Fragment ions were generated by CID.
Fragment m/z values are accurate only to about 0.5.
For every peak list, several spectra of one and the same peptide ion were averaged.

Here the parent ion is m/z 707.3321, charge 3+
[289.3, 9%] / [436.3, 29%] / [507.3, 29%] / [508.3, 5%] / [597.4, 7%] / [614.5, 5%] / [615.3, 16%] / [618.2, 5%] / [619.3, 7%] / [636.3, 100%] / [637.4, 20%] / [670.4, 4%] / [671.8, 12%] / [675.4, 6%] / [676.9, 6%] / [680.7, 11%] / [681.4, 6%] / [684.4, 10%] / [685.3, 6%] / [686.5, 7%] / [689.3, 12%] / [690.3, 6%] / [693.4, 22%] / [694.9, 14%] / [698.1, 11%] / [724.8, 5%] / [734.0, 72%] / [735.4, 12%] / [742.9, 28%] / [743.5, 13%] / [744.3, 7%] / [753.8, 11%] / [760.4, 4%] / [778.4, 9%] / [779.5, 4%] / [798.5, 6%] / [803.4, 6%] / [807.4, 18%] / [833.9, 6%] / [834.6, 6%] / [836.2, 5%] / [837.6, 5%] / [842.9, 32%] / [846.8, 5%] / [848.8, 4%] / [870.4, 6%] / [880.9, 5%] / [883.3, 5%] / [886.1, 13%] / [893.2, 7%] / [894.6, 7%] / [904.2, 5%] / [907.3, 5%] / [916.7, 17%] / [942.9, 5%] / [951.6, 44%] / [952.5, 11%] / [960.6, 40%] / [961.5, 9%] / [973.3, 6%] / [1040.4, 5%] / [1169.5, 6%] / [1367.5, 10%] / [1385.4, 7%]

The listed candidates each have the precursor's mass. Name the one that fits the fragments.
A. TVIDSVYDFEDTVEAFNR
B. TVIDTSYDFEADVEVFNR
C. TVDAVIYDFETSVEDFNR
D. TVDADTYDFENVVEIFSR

Option A: TVIDSVYDFEDTVEAFNR.

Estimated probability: 0.99
Fragment matches: y2 289.3, y3 436.3, y4 507.3, y4 13C 508.3, b6-H2O 597.4, y10^2+ 614.5, b6 615.3, y5-NH3 619.3, y5 636.3, y5 13C 637.4, y11^2+ 671.8, b12-H2O^2+ 684.4, b12^2+ 693.4, b13-H2O^2+ 734.0, y6 735.4, b13^2+ 742.9, y12^2+ 753.8, b7-H2O 760.4, b7 778.4, b7 13C 779.5, b14-H2O^2+ 798.5, b14^2+ 807.4, b15-H2O^2+ 833.9, b15^2+ 842.9, y15^2+ 904.2, b16^2+ 916.7, y8 951.6, y8 13C 952.5, y16^2+ 960.6, b9 1040.4, b10 1169.5